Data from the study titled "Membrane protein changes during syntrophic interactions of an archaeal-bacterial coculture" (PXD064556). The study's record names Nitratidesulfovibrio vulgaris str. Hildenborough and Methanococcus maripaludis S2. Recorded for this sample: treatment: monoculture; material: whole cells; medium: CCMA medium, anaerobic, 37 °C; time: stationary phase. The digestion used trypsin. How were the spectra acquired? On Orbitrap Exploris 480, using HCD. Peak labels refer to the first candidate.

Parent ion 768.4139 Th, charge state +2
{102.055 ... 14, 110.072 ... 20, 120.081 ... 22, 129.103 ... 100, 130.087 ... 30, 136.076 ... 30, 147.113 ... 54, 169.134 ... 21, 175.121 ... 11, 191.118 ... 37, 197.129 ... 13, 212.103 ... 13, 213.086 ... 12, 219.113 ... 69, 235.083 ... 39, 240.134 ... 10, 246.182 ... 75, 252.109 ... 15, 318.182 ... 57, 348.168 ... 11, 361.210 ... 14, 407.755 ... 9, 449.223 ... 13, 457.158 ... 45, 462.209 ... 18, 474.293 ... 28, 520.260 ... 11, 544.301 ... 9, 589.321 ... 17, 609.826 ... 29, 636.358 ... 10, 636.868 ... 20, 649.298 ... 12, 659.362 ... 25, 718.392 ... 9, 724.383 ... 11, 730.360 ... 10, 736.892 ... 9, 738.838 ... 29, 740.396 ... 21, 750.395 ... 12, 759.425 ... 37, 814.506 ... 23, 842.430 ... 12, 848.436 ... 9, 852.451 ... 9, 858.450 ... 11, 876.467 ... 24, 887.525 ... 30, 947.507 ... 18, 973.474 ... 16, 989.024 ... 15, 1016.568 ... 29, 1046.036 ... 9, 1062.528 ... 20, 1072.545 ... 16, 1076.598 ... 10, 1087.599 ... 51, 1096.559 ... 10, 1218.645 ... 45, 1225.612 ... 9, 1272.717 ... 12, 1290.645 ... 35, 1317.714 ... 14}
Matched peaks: 129.103 is y1-H2O, 246.182 is y2, 219.113 is b2, 318.182 is b3, 147.113 is y1, 1087.599 is y10, 1218.645 is y11, 191.118 is a2, 759.425 is y7, 1290.645 is b12, 130.087 is y1-NH3, 887.525 is y8, 1016.568 is y9, 609.826 is y11++, 474.293 is y4, 659.362 is y12++, 876.467 is b8, 120.081 is Imm-F, 1062.528 is b10, 947.507 is b9, 589.321 is y5, 361.210 is y3, 102.055 is Imm-E, 1317.714 is y12, 449.223 is b4, 649.298 is b6, 520.260 is b5, 858.450 is b8-H2O, 724.383 is y13-NH3++, 544.301 is y10++
Best candidate: AFVMAEKVADIDVK (0.99)
Mass error: +4.4 ppm
Intensity explained: 64%
Backbone bonds with an ion: 12 of 13
Protein: F420-dependent methylenetetrahydromethanopterin dehydrogenase (mtd, Q6M099)
Neutral mass: 1534.813 Da
Specificity: one end was not made by the enzyme